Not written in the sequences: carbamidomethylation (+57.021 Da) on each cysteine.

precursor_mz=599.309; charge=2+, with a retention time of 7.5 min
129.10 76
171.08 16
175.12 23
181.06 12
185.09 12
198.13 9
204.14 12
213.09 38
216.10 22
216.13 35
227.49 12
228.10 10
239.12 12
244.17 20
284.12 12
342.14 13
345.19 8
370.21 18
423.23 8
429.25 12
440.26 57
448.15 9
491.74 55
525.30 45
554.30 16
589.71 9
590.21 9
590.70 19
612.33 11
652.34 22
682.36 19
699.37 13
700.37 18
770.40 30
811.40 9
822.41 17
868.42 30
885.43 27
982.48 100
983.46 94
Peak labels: 244.17: y2; 525.30: y5; 612.33: y6; 699.37: y7; 770.40: y8; 885.43: y9; 982.48: y10; 491.74: y10²⁺; 216.13: b2; 129.10: y1-H2O; 198.13: b2-H2O; 284.12: internal PDA
What it could be: {"SKPDASSPPSPK": 0.99}
Chemical formula: C51H84N14O19
Calculated monoisotopic mass: 1196.6037 Da
Protein: Calnexin (CANX, A7Z066)
Neutral mass: 1196.603 Da
Residues the ladder does not order: S1-K2, P8-S10, P11-K12

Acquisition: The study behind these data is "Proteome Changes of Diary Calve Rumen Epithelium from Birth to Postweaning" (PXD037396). This sample is of Bos taurus origin. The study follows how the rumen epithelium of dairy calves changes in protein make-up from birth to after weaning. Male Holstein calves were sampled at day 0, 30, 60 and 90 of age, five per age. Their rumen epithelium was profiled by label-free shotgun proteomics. Recorded for this sample: strain: Holstein; material: rumen epithelium. Digestion: trypsin. Fragment spectra were generated by HCD and measured on Q Exactive HF.